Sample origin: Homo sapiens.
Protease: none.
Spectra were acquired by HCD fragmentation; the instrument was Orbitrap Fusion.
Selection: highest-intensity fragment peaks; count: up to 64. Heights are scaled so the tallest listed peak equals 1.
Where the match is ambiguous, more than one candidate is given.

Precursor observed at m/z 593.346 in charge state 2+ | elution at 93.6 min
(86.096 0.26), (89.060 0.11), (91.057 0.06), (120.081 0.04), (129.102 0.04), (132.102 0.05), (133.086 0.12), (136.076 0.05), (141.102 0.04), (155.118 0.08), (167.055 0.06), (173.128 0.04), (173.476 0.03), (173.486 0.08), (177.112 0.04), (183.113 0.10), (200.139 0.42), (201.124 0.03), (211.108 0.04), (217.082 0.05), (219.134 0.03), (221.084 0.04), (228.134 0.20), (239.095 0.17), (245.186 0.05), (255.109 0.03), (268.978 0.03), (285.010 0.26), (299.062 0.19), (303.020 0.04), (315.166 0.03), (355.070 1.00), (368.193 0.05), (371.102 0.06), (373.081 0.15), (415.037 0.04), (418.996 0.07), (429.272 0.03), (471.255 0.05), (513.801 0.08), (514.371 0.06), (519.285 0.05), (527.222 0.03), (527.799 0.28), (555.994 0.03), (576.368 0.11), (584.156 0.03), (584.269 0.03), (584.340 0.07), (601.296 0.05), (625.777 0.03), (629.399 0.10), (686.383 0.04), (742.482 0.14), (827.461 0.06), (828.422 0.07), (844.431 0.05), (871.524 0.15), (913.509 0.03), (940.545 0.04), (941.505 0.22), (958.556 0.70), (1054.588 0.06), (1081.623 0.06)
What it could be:
#1 NLSELDRLLL | 0.99
PTMs: none | Chemical formula: C52H92N14O17 | Calculated mass: 1184.6765 Da | Intensity explained: 49% | Bond coverage: 8 of 9 | Protein's organism: Homo sapiens | Measured neutral mass: 1184.677 Da | Order taken from the database: N1-L2
Explained peaks:
(86.096 0.26) [imm(L/I)], (89.060 0.11) [unassigned], (91.057 0.06) [unassigned], (120.081 0.04) [unassigned], (129.102 0.04) [unassigned], (132.102 0.05) [y1], (133.086 0.12) [unassigned], (136.076 0.05) [unassigned], (141.102 0.04) [unassigned], (155.118 0.08) [unassigned], (167.055 0.06) [unassigned], (173.128 0.04) [internal LS-CO], (173.476 0.03) [unassigned], (173.486 0.08) [unassigned], (177.112 0.04) [unassigned], (183.113 0.10) [internal LS-H2O], (200.139 0.42) [a2], (201.124 0.03) [internal LS], (211.108 0.04) [b2-NH3], (217.082 0.05) [internal SE], (219.134 0.03) [unassigned], (221.084 0.04) [unassigned], (228.134 0.20) [b2], (239.095 0.17) [unassigned], (245.186 0.05) [y2], (255.109 0.03) [unassigned], (268.978 0.03) [unassigned], (285.010 0.26) [unassigned], (299.062 0.19) [unassigned], (303.020 0.04) [unassigned], (315.166 0.03) [b3], (355.070 1.00) [unassigned], (368.193 0.05) [unassigned], (371.102 0.06) [unassigned], (373.081 0.15) [unassigned], (415.037 0.04) [unassigned], (418.996 0.07) [unassigned], (429.272 0.03) [unassigned], (471.255 0.05) [b8²⁺], (513.801 0.08) [unassigned], (514.371 0.06) [y4], (519.285 0.05) [b9-NH3²⁺], (527.222 0.03) [unassigned], (527.799 0.28) [b9²⁺], (555.994 0.03) [unassigned], (576.368 0.11) [unassigned], (584.156 0.03) [unassigned], (584.269 0.03) [unassigned], (584.340 0.07) [prec-H2O²⁺], (601.296 0.05) [unassigned], (625.777 0.03) [unassigned], (629.399 0.10) [y5], (686.383 0.04) [unassigned], (742.482 0.14) [y6], (827.461 0.06) [unassigned], (828.422 0.07) [b7], (844.431 0.05) [unassigned], (871.524 0.15) [y7], (913.509 0.03) [a8], (940.545 0.04) [y8-H2O], (941.505 0.22) [b8], (958.556 0.70) [y8], (1054.588 0.06) [b9], (1081.623 0.06) [unassigned]